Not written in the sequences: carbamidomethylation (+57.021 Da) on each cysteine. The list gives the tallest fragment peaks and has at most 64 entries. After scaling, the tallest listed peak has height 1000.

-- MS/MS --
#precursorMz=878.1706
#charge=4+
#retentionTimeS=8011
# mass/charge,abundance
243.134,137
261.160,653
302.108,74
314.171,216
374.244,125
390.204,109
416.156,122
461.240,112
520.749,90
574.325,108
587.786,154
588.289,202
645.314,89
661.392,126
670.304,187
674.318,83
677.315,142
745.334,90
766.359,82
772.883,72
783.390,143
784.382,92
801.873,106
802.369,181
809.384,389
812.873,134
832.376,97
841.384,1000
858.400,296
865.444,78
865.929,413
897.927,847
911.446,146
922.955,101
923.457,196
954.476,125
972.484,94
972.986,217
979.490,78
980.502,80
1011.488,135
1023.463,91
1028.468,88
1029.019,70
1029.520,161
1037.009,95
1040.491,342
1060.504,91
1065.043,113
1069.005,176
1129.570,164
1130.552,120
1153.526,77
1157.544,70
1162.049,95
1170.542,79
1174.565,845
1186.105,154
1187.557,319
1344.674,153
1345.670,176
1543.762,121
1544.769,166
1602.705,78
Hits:
#1 LPESENLQEFWDNLIGGVDM[+15.9949]VTDDDRRW[+15.9949]K	leaning, 65%
#2 other	doubtful, 35%
Measured neutral mass: 3508.653 Da
Peak annotations: 416.156 (internal-WDN), 645.314 (y10-CH4SO++), 661.392 (y4), 670.304 (b6), 677.315 (y10++), 766.359 (b7-NH3), 783.390 (b7), 809.384 (y14-CH4SO++), 812.873 (y13++), 832.376 (y14-H2O++), 841.384 (y14++), 865.929 (y15-CH4SO++), 897.927 (y15++), 911.446 (b8), 954.476 (y16++), 979.490 (y17-CH4SO++), 1011.488 (y17++), 1023.463 (b9-NH3), 1028.468 (y25+++), 1037.009 (y18-CH4SO++), 1040.491 (b9), 1069.005 (y18++), 1153.526 (y19-NH3++), 1162.049 (y19++), 1170.542 (b10-NH3), 1187.557 (b10), 1602.705 (b13)

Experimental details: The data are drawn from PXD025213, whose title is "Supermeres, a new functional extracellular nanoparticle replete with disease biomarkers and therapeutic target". Organism of origin: Homo sapiens. Protease for the digest: trypsin. Fragment spectra were generated by HCD and measured on Q Exactive Plus.